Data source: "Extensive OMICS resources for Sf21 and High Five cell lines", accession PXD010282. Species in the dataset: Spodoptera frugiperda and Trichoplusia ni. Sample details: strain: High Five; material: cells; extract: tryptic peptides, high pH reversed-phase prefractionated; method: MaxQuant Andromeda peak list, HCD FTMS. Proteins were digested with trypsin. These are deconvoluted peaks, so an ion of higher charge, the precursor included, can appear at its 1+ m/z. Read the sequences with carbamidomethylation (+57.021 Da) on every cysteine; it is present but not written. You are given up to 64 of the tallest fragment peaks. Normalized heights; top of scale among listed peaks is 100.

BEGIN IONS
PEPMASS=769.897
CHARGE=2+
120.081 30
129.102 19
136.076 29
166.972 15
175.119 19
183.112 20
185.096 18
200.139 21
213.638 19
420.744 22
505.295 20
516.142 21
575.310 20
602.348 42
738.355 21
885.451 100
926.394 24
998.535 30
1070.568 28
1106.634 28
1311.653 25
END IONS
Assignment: INGNAAIFYVDDVK
Confidence: strong
Chemical formula: C70H107N17O22 | Theoretical neutral mass: 1537.7777 Da | Bonds covered: 5 of 13 | Source protein: Nuclear RNA export factor 1 (LOC113495664, A0A7E5VQ76) | Residues: 136-149 | Species: Trichoplusia ni | Neutral mass: 1537.779 Da
Annotation:
- 120.081: immonium F
- 129.102: y1-18
- 136.076: immonium Y
- 200.139: a2
- 575.310: y5
- 738.355: y6
- 885.451: y7
- 998.535: y8
- 1311.653: y12